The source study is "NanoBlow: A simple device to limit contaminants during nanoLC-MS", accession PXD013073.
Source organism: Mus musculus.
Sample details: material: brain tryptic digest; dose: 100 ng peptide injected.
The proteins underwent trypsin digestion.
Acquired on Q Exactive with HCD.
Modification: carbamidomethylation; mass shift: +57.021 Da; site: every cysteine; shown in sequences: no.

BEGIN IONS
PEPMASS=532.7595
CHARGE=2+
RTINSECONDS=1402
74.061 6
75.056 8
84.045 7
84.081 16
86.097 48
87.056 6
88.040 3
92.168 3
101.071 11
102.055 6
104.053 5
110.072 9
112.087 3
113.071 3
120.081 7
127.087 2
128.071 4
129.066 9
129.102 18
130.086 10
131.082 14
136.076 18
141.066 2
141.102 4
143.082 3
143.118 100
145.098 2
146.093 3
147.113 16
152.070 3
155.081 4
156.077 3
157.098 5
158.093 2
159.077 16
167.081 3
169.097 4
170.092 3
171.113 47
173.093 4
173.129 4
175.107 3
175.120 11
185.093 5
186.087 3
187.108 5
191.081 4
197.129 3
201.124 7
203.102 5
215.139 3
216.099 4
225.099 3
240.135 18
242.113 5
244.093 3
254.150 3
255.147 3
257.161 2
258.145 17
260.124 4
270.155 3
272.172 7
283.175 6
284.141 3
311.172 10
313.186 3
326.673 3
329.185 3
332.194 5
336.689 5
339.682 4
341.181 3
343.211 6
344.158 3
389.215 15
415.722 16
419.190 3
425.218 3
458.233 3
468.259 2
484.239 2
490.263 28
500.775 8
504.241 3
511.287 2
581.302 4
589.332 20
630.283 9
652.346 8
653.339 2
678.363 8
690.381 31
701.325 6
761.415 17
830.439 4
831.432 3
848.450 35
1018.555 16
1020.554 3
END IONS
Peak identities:
175.120 y1
201.124 b2
258.145 b3
329.185 b4
458.233 b5
158.093 y1-NH3
257.161 y2-NH3
343.211 y3-H2O
240.135 b3-H2O
311.172 b4-H2O
173.129 a2
84.045 immonium E-H2O
86.097 immonium L/I
88.040 immonium D
102.055 immonium E
104.053 immonium M
112.087 immonium R-NH3
Match: SLGAEMDSVR, 0.65